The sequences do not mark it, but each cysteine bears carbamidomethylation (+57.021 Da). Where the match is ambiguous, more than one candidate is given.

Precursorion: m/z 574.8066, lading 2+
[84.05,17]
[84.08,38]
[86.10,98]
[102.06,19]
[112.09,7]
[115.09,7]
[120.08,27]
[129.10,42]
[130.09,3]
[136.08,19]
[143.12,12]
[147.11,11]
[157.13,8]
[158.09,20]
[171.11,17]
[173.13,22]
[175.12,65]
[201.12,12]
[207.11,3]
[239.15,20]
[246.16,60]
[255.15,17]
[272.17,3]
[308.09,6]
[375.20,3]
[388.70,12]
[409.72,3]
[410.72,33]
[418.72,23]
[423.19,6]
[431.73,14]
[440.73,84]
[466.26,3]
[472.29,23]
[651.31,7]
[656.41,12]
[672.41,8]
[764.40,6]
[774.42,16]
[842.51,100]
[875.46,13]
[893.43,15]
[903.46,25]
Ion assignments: 84.05 imm E-H2O | 86.10 imm L/I | 102.06 imm E | 112.09 imm R-NH3 | 120.08 imm F | 158.09 y1-NH3 | 175.12 y1 | 239.15 b2-NH3 | 246.16 y2 | 375.20 y3 | 651.31 y5 | 764.40 y6 | 774.42 b6 | 875.46 a7 | 893.43 y7 | 903.46 b7
Proposed peptide: VRELFEEAR
Confidence in the match: very strong, 99%
Calculated mass: 1147.5986 Da
Precursor error: +0.1 ppm
Intensity explained: 44%
Cleavages seen: 6 of 8
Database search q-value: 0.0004
Protein: ATP-dependent zinc metallopeptidase (LMXM_18_0610, E9ARJ9)
Location: 178-186
Species: Leishmania mexicana

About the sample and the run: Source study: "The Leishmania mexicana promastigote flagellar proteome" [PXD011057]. The analysed material came from Leishmania mexicana MHOM/GT/2001/U1103. Calcium shock and shearing, sucrose gradient centrifugation, 1% octylglucoside soluble/insoluble split; SDS-PAGE lanes cut into eight gel slices, TCEP/iodoacetamide, PNGase F deglycosylation, trypsin digestion, C18 desalting; Ultimate 3000 RSLCnano coupled to Q Exactive Orbitrap. Conditions of this sample: run type: fraction series; time: promastigote stage; material: deflagellated cell bodies; extract: detergent-soluble (1% octylglucoside supernatant); fraction: gel slice 3. Protein digestion was performed with trypsin. Acquisition was done on Q Exactive.